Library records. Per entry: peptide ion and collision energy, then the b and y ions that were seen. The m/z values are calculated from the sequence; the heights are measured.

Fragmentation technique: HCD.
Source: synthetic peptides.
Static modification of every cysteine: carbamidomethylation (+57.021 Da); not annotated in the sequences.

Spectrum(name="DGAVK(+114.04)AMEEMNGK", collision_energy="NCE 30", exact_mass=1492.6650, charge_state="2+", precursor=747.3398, peaks=[(147.1128,4,"y1"),(173.0557,13,"b2"),(204.1343,12,"y2"),(244.0928,69,"b3"),(318.1772,14,"y3"),(343.1612,15,"b4"),(449.2177,14,"y4"),(576.2628,33,"y9++"),(578.2603,15,"y5"),(585.2991,17,"b5"),(625.7970,25,"y10++"),(656.3362,7,"b6"),(661.3156,6,"y11++"),(689.8263,5,"y12++"),(707.3029,20,"y6"),(787.3767,4,"b7"),(838.3433,38,"y7"),(909.3805,100,"y8"),(916.4193,2,"b8"),(1045.4619,2,"b9"),(1151.5183,53,"y9"),(1176.5023,2,"b10"),(1250.5868,6,"y10")])

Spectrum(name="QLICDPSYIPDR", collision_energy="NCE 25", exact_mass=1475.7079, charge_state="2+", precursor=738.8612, peaks=[(175.1190,9,"y1"),(242.1499,39,"b2"),(290.1459,2,"y2"),(355.2340,29,"b3"),(387.1987,96,"y3"),(424.2191,9,"y7++"),(481.7325,1,"y8++"),(500.2827,24,"y4"),(515.2646,4,"b4"),(561.7479,11,"y9++"),(618.2899,9,"y10++"),(630.2916,10,"b5"),(663.3461,6,"y5"),(674.8319,2,"y11++"),(750.3781,6,"y6"),(847.4308,100,"y7"),(962.4578,28,"y8"),(977.4397,5,"b8"),(1090.5238,10,"b9"),(1122.4884,51,"y9"),(1235.5725,36,"y10"),(1348.6566,2,"y11")])

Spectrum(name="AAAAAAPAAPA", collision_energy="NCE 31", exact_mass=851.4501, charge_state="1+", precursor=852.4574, peaks=[(187.1077,51,"y2"),(214.1186,18,"b3"),(258.1448,23,"y3"),(285.1557,37,"b4"),(356.1928,100,"b5"),(426.2347,70,"y5"),(427.2299,60,"b6"),(497.2718,10,"y6"),(524.2827,40,"b7"),(595.3198,55,"b8"),(666.3569,18,"b9")])

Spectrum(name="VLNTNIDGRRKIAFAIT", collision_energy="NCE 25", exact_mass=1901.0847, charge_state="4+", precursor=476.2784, peaks=[(120.0655,100,"y1"),(213.1598,43,"b2"),(233.1496,5,"y2"),(327.2027,4,"b3"),(428.2504,1,"b4"),(557.3214,14,"b15+++"),(563.9847,15,"y15+++"),(595.0161,6,"b16+++"),(601.6794,6,"y16+++"),(835.4785,33,"b15++")])

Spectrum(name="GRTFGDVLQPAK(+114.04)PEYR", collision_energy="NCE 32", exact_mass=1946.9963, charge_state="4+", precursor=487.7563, peaks=[(158.0924,1,"b3++"),(175.1190,7,"y1"),(214.1299,2,"b2"),(282.6425,7,"y4++"),(315.1775,3,"b3"),(317.6508,3,"b6++"),(338.1823,30,"y2"),(367.1850,5,"b7++"),(403.7114,8,"y5++"),(423.7271,2,"b8++"),(439.2299,4,"y6++"),(462.2459,4,"b4"),(467.2249,5,"y3"),(487.7563,83,"y7++"),(519.2674,7,"b5"),(536.2827,2,"b10++"),(564.2776,100,"y4"),(634.2944,99,"b6"),(733.3628,52,"b7"),(806.4155,14,"y5"),(846.4468,17,"b8"),(877.4526,18,"y6"),(974.5054,24,"y7")])

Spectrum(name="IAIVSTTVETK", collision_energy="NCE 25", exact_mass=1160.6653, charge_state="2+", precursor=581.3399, peaks=[(147.1128,2,"y1"),(185.1284,100,"b2"),(248.1605,8,"y2"),(298.2125,70,"b3"),(377.2031,6,"y3"),(397.2809,14,"b4"),(432.7373,2,"y8++"),(476.2715,4,"y4"),(484.3130,2,"b5"),(489.2793,17,"y9++"),(524.7979,1,"y10++"),(577.3192,6,"y5"),(678.3668,12,"y6"),(765.3989,73,"y7"),(864.4673,58,"y8"),(977.5513,35,"y9"),(1048.5885,15,"y10")])

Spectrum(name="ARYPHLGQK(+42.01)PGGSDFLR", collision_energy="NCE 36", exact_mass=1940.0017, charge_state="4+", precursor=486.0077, peaks=[(175.1190,44,"y1"),(218.1394,1,"y3++"),(228.1455,12,"b2"),(288.2030,21,"y2"),(313.1639,69,"b5++"),(365.2016,10,"b9+++"),(369.7059,34,"b6++"),(391.2088,18,"b3"),(398.2166,46,"b7++"),(424.7167,17,"y8++"),(435.2714,100,"y3"),(462.2459,98,"b8++"),(488.2616,9,"b4"),(547.2987,76,"b9++"),(550.2984,57,"y4"),(624.3358,5,"b11++"),(625.3205,83,"b5"),(637.3304,40,"y5"),(652.8466,2,"b12++"),(694.3519,71,"y6"),(696.3625,4,"b13++"),(738.4045,24,"b6"),(751.3734,100,"y7"),(795.4260,22,"b7"),(848.4261,66,"y8"),(923.4846,22,"b8"),(1093.5901,3,"b9")])